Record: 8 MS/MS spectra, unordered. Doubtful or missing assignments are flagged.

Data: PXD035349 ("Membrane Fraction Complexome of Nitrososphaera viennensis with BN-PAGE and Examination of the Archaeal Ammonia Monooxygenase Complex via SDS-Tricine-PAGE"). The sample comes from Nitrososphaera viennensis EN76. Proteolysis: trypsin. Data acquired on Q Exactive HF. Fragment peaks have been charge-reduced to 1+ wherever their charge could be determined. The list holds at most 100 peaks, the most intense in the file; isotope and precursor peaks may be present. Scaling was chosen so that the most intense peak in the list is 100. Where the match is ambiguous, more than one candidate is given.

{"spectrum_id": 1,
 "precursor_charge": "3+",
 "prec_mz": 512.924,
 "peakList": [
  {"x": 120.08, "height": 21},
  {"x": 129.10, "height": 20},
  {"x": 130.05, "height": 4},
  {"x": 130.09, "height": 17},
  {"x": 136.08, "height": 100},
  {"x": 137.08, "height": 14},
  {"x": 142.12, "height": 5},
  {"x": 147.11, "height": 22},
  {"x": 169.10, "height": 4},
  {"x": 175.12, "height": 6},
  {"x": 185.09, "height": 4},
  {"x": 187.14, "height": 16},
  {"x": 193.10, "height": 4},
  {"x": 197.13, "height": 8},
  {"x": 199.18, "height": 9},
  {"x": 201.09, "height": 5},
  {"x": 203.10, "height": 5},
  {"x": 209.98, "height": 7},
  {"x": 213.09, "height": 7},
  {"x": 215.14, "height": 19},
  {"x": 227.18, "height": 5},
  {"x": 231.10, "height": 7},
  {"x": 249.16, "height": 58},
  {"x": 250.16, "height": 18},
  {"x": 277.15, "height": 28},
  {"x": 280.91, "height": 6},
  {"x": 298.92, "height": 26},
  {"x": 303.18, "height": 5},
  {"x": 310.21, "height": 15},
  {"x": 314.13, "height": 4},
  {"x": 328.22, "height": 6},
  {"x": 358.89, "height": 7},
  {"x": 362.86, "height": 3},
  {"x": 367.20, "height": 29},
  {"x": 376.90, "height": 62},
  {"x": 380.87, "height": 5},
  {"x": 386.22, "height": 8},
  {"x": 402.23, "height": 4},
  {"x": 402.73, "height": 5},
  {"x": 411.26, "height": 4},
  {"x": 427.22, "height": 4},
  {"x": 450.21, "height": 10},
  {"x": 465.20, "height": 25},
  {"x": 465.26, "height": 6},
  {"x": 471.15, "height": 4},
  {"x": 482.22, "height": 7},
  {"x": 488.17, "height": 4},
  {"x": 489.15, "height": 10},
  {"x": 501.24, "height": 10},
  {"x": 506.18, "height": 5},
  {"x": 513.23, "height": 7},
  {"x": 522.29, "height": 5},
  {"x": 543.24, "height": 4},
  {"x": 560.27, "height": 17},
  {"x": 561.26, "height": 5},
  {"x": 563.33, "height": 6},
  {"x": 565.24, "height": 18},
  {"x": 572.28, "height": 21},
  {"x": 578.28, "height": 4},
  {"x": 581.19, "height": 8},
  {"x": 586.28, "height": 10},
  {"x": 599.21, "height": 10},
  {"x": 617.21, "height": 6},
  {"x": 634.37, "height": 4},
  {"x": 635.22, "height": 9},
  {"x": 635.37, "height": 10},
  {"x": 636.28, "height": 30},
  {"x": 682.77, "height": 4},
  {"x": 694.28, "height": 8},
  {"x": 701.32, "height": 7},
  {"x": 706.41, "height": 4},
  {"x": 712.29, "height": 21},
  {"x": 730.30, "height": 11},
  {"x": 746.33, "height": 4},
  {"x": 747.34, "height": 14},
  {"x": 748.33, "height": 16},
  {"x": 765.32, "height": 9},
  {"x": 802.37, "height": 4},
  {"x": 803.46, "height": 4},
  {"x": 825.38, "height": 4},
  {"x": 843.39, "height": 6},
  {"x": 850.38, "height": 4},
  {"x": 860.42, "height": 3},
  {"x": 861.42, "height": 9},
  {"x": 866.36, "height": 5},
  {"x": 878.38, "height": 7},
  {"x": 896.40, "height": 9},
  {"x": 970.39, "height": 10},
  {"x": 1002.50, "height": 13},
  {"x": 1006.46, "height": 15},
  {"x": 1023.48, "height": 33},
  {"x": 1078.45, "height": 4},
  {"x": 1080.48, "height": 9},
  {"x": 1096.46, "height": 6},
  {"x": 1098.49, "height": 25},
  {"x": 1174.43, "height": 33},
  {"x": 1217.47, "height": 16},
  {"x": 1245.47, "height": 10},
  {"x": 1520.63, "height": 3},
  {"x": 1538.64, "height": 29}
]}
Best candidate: ITLITETEADM[+15.9949]QR, 0.90
Cleavages seen: 10 of 12
Protein's organism: Nitrososphaera viennensis
What each peak is: 175.12 is y1+, 187.14 is a2+, 197.13 is b2-H2O+, 215.14 is b2+, 303.18 is y2+, 310.21 is b3-H2O+, 328.22 is b3+, 386.22 is y3-CH4SO+, 450.21 is y3+, 501.24 is y4-CH4SO+, 565.24 is y4+, 572.28 is y5-CH4SO+, 636.28 is y5+, 701.32 is y6-CH4SO+, 765.32 is y6+, 802.37 is y7-CH4SO+, 866.36 is y7+, 1078.45 is y9-H2O+, 1096.46 is y9+

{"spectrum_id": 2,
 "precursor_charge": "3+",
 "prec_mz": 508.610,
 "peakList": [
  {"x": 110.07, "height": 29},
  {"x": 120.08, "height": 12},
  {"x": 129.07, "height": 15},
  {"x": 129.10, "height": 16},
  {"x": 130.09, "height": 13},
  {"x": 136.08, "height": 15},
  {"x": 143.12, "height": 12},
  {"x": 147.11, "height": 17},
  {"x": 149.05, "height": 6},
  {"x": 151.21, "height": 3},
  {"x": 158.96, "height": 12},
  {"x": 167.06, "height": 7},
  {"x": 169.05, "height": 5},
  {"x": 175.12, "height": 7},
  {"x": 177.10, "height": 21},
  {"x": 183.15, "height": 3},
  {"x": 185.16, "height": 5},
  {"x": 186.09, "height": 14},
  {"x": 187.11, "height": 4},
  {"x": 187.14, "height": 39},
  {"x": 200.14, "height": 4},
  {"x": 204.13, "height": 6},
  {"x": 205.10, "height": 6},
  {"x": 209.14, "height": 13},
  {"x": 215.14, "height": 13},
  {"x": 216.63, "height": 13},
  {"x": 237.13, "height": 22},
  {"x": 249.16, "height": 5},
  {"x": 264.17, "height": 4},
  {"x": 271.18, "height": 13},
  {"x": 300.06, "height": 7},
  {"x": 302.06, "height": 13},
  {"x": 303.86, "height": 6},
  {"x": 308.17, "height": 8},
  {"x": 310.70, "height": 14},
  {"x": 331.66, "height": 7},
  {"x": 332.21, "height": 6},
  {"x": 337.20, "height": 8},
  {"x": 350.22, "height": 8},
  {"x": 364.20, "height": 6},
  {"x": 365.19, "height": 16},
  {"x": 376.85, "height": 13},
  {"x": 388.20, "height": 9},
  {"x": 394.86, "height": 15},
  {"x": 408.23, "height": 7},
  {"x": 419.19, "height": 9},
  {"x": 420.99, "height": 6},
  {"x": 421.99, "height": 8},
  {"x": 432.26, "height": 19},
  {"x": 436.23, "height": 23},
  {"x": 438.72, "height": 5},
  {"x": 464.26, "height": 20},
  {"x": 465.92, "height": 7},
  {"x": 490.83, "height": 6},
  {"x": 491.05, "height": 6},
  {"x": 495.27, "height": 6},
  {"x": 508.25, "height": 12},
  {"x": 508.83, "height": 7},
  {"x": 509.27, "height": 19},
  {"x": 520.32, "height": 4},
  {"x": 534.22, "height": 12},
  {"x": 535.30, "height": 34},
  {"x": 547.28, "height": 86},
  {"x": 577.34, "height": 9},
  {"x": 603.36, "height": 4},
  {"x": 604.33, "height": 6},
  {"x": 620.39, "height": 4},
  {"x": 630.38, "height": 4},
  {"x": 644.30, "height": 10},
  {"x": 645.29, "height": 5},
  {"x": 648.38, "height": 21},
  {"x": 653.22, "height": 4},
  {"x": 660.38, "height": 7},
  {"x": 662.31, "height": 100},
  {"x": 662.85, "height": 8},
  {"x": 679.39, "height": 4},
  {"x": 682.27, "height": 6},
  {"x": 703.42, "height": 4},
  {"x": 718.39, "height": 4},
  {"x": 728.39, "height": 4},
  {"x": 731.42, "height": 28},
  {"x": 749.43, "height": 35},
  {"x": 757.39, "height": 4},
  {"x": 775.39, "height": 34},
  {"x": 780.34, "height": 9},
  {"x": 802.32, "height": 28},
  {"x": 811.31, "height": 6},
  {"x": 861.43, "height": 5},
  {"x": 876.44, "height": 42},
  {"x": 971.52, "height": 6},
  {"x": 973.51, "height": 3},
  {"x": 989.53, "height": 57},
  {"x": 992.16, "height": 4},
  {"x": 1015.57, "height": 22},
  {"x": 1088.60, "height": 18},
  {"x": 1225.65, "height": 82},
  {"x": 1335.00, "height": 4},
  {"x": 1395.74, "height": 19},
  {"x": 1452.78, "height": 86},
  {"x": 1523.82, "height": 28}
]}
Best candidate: AGGIHVLTIDDREK, 0.99
Cleavages seen: 12 of 13
Protein's organism: Nitrososphaera viennensis
What each peak is: 110.07 is immonium H, 129.07 is b2+, 129.10 is y1-H2O+, 130.09 is y1-NH3+, 147.11 is y1+, 186.09 is b3+, 187.14 is internal LT-CO, 209.14 is internal HV-CO, 215.14 is internal LT, 216.63 is y3++, 237.13 is internal HV, 308.17 is internal GIH, 331.66 is y5++, 350.22 is internal IHV, 365.19 is internal GGIH, 388.20 is y6++, 408.23 is a5+, 432.26 is y3+, 436.23 is b5+, 438.72 is y7++, 465.92 is y12+++, 495.27 is y8++, 535.30 is b6+, 547.28 is y4+, 604.33 is y10-H2O++, 620.39 is a7+, 644.30 is y5-H2O+, 645.29 is y5-NH3+, 648.38 is b7+, 662.31 is y5+, 731.42 is b8-H2O+, 749.43 is b8+, 757.39 is y6-H2O+, 775.39 is y6+, 876.44 is y7+, 971.52 is y8-H2O+, 989.53 is y8+, 1088.60 is y9+, 1225.65 is y10+, 1452.78 is y13+, 1523.82 is precursor+

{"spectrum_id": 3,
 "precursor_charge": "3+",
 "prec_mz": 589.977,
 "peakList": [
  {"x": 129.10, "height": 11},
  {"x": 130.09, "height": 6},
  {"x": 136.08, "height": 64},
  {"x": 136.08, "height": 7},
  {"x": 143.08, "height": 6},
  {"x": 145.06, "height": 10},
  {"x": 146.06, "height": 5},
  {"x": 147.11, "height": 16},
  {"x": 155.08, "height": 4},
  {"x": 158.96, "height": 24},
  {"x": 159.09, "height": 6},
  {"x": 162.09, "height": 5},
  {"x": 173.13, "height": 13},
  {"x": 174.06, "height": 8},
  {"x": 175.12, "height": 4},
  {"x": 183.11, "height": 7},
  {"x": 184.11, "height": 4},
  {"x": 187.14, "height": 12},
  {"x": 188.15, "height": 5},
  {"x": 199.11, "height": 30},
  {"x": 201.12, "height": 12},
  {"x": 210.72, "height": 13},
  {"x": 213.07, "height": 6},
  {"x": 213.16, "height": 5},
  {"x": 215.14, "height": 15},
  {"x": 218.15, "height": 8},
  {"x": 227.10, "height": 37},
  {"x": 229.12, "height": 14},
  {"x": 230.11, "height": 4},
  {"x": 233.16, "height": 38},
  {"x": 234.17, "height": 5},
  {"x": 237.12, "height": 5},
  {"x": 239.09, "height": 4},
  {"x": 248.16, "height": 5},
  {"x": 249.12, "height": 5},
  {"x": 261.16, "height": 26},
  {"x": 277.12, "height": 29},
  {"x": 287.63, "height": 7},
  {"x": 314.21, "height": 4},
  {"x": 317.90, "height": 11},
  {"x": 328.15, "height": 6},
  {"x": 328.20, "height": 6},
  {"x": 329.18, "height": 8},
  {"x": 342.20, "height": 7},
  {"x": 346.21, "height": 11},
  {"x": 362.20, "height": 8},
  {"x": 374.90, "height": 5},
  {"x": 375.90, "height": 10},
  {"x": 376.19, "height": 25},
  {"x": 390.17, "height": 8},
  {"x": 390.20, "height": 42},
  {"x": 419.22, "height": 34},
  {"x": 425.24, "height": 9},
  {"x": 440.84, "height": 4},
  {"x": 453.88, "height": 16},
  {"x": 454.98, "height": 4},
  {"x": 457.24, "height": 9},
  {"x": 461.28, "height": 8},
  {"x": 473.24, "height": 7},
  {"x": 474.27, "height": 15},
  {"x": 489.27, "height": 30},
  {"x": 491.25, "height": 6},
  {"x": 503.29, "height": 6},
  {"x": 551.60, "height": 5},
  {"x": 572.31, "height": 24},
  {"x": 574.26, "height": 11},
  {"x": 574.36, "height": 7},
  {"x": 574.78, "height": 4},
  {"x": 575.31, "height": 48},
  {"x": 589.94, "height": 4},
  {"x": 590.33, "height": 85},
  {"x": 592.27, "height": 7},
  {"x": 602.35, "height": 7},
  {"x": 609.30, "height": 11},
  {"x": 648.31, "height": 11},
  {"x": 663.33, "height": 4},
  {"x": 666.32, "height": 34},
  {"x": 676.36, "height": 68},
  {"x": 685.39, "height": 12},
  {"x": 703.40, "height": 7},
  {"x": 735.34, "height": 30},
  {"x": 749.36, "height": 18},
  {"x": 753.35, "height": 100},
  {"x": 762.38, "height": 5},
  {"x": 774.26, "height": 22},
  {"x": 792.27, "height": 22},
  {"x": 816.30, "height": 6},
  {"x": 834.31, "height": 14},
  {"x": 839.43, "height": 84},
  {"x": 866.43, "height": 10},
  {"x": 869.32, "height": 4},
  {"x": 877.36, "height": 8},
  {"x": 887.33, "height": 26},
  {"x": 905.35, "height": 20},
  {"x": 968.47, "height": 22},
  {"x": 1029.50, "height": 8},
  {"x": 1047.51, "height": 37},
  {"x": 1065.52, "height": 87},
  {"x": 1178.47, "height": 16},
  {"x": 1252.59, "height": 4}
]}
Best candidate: IFEVLTPEYTTQQAK, 0.99
Cleavages seen: 13 of 14
Protein's organism: Nitrososphaera viennensis
What each peak is: 129.10 is y1-H2O+, 130.09 is y1-NH3+, 136.08 is immonium Y, 147.11 is y1+, 187.14 is internal LT-CO, 199.11 is internal TP, 201.12 is y2-NH3+, 213.16 is internal VL, 215.14 is internal LT, 218.15 is y2+, 227.10 is internal PE, 229.12 is internal EV, 230.11 is internal TQ, 233.16 is a2+, 234.17 is a2+ iso1, 249.12 is internal FE-CO, 261.16 is b2+, 277.12 is internal FE, 314.21 is internal VLT, 328.15 is internal TPE, 328.20 is y3-H2O+, 329.18 is y3-NH3+, 342.20 is internal EVL, 346.21 is y3+, 362.20 is a3+, 376.19 is internal FEV, 390.17 is internal PEY, 390.20 is b3+, 457.24 is y4-NH3+, 461.28 is a4+, 474.27 is y4+, 489.27 is b4+, 574.36 is a5+, 574.78 is y10-H2O++, 575.31 is y5+, 602.35 is b5+, 676.36 is y6+, 685.39 is b6-H2O+, 703.40 is b6+, 839.43 is y7+, 968.47 is y8+, 1047.51 is y9-H2O+, 1065.52 is y9+

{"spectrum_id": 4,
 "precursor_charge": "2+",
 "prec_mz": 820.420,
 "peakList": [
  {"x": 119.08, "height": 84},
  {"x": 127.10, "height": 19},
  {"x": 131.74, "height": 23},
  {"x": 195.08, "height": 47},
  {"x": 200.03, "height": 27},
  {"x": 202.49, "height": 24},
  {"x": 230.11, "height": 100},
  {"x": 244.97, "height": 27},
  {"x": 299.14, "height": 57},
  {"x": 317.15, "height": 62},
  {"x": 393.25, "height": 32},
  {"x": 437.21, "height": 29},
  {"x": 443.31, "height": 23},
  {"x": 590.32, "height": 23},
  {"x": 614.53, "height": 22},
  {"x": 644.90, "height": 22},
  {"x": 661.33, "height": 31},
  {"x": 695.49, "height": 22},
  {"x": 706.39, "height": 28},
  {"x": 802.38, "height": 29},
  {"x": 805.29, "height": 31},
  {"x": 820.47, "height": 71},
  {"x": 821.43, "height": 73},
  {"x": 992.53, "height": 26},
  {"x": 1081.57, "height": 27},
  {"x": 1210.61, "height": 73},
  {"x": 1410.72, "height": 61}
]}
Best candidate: TQSIEDFLNQAFVK, 0.90
Cleavages seen: 6 of 13
Protein's organism: Nitrososphaera viennensis
What each peak is: 230.11 is b2+, 299.14 is b3-H2O+, 317.15 is b3+, 393.25 is y3+, 706.39 is y6+, 1081.57 is y9+, 1210.61 is y10+, 1410.72 is y12+

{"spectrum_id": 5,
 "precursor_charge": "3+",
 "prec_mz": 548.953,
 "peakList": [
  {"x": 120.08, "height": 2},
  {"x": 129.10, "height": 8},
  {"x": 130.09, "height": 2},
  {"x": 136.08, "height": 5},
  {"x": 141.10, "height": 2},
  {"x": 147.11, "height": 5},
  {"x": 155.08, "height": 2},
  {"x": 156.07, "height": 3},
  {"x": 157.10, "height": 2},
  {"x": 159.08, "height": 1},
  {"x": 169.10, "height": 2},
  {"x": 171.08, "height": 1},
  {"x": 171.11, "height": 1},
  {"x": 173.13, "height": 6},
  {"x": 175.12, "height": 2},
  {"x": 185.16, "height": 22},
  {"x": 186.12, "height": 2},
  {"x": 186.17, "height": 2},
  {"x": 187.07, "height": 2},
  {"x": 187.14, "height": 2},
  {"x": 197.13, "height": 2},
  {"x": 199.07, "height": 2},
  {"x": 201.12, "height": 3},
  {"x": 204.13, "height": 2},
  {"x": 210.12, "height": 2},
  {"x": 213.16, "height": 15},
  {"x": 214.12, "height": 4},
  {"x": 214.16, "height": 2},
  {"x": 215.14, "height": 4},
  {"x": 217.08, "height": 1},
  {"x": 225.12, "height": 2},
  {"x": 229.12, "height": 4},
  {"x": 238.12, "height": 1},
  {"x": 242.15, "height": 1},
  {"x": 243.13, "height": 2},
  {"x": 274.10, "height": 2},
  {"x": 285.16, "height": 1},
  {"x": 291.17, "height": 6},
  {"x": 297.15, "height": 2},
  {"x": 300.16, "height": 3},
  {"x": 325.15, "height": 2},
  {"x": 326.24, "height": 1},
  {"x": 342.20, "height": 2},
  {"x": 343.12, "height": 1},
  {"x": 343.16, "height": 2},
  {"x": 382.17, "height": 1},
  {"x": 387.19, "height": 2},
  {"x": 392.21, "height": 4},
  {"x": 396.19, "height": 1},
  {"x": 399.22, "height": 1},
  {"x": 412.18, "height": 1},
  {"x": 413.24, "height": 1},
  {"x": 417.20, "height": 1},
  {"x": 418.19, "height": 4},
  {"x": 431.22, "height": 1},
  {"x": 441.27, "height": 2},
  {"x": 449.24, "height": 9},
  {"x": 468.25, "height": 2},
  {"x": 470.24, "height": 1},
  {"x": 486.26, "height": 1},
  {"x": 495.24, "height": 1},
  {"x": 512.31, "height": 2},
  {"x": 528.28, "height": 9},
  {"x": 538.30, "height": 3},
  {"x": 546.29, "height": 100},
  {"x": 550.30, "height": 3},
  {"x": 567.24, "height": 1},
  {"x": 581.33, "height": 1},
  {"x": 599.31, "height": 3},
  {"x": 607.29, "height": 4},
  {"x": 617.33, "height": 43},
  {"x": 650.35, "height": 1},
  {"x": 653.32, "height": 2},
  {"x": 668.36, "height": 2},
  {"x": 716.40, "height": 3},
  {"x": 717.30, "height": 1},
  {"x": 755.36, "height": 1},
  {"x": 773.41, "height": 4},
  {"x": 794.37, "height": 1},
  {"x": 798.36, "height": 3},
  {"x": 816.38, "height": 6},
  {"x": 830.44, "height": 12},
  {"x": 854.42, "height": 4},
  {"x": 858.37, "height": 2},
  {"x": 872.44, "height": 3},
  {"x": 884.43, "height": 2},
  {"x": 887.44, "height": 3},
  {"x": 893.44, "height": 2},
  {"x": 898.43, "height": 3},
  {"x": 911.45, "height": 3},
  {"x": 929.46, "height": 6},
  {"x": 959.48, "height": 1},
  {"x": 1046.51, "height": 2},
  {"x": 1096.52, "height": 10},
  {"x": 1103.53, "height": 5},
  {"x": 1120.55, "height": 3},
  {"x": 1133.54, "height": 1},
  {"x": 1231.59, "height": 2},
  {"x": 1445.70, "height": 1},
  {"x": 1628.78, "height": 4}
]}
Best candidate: VILDASSEGGVAPGTSGK, 0.99
Cleavages seen: 16 of 17
Protein's organism: Nitrososphaera viennensis
What each peak is: 129.10 is y1-H2O+, 130.09 is y1-NH3+, 141.10 is internal AP-CO, 147.11 is y1+, 155.08 is internal PG, 157.10 is internal GV, 159.08 is internal AS, 169.10 is internal AP, 171.11 is internal VA, 185.16 is a2+, 186.12 is y2-H2O+, 186.17 is a2+ iso1, 187.07 is internal DA, 199.07 is internal SE-H2O, 201.12 is internal LD-CO, 204.13 is y2+, 213.16 is b2+, 214.12 is internal GGV, 214.16 is b2+ iso1, 217.08 is internal SE, 225.12 is y5++, 229.12 is internal LD, 274.10 is internal DAS, 285.16 is internal GGVA, 291.17 is y3+, 300.16 is internal LDA, 326.24 is b3+, 342.20 is internal ILD, 343.16 is internal EGGV, 387.19 is internal LDAS, 392.21 is y4+, 413.24 is internal ILDA, 431.22 is y5-H2O+, 441.27 is b4+, 449.24 is y5+, 512.31 is b5+, 528.28 is y6-H2O+, 546.29 is y6+, 581.33 is b6-H2O+, 599.31 is y7-H2O+, 617.33 is y7+, 668.36 is b7-H2O+, 716.40 is y8+, 773.41 is y9+, 830.44 is y10+, 854.42 is b9-H2O+, 872.44 is b9+, 911.45 is b10-H2O+, 929.46 is b10+, 959.48 is y11+, 1046.51 is y12+, 1133.54 is y13+

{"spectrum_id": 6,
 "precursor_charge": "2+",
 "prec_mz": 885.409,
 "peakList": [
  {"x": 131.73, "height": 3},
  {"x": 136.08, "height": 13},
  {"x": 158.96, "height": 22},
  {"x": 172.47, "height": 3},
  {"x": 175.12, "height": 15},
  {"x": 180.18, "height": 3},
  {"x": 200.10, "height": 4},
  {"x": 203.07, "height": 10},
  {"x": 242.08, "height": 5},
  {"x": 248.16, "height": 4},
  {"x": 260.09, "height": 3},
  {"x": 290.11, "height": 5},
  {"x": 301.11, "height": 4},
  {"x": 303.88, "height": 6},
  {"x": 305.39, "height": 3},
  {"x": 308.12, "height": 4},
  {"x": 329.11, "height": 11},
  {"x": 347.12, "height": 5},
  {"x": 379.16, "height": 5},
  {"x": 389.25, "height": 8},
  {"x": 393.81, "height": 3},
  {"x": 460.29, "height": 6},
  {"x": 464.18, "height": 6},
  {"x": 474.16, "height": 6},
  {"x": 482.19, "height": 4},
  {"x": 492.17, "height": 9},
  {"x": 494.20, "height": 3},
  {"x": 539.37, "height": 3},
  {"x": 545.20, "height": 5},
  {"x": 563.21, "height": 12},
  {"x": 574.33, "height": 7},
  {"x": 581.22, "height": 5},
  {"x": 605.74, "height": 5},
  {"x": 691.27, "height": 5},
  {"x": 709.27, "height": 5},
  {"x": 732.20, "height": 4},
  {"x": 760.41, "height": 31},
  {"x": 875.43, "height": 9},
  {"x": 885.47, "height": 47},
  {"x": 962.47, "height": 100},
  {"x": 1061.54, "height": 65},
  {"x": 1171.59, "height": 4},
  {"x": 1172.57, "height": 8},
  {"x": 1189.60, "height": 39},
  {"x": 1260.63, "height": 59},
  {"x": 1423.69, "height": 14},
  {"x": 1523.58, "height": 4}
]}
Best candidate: SDGSYAQVSDWNATLR, 0.99
Cleavages seen: 13 of 15
Protein's organism: Nitrososphaera viennensis
What each peak is: 136.08 is immonium Y, 175.12 is y1+, 200.10 is internal AQ, 203.07 is b2+, 242.08 is b3-H2O+, 260.09 is b3+, 290.11 is internal GSY-H2O, 308.12 is internal GSY, 329.11 is b4-H2O+, 347.12 is b4+, 379.16 is internal GSYA, 389.25 is y3+, 460.29 is y4+, 492.17 is b5-H2O+, 563.21 is b6-H2O+, 574.33 is y5+, 581.22 is b6+, 691.27 is b7-H2O+, 709.27 is b7+, 760.41 is y6+, 875.43 is y7+, 962.47 is y8+, 1061.54 is y9+, 1171.59 is y10-H2O+, 1172.57 is y10-NH3+, 1189.60 is y10+, 1260.63 is y11+, 1423.69 is y12+

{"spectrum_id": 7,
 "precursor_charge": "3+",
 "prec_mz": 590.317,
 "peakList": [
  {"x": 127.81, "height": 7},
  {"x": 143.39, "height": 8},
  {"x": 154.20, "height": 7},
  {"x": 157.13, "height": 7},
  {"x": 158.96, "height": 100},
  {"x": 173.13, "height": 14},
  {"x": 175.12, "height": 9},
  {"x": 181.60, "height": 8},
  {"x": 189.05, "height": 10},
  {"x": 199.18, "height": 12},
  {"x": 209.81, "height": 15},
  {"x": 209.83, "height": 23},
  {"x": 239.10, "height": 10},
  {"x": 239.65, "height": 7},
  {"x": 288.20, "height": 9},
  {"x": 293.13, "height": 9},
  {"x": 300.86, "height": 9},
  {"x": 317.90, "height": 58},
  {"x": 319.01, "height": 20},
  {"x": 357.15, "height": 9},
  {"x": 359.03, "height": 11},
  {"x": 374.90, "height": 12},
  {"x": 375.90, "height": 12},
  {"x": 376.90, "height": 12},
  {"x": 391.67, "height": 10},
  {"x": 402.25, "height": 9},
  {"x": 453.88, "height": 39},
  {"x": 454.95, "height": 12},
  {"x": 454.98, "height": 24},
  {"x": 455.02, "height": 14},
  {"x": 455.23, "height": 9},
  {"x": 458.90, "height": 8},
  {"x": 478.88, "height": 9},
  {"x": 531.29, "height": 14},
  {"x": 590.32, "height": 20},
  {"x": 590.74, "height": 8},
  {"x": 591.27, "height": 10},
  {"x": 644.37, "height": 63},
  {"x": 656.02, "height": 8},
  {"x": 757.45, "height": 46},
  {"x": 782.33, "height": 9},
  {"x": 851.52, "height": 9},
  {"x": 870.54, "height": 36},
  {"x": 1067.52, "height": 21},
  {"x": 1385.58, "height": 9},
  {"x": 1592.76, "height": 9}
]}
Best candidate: no confident match

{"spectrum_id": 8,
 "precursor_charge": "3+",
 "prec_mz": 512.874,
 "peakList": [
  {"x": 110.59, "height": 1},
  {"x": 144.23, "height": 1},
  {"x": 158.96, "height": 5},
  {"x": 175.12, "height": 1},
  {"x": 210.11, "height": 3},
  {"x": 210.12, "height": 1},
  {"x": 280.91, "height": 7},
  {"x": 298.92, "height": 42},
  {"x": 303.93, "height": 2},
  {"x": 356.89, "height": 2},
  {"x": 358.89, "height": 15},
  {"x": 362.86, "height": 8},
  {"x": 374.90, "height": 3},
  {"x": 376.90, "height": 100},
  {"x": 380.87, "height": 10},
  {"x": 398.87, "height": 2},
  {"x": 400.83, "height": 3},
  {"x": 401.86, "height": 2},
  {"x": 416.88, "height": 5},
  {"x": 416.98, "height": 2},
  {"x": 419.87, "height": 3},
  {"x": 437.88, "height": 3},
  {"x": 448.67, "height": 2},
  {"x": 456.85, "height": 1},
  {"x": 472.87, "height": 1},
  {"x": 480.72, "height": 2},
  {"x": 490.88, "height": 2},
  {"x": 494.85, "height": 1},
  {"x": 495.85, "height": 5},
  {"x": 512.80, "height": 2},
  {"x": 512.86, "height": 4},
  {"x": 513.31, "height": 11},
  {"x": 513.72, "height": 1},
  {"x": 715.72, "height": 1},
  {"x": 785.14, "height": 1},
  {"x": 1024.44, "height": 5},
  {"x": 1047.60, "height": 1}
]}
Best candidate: unknown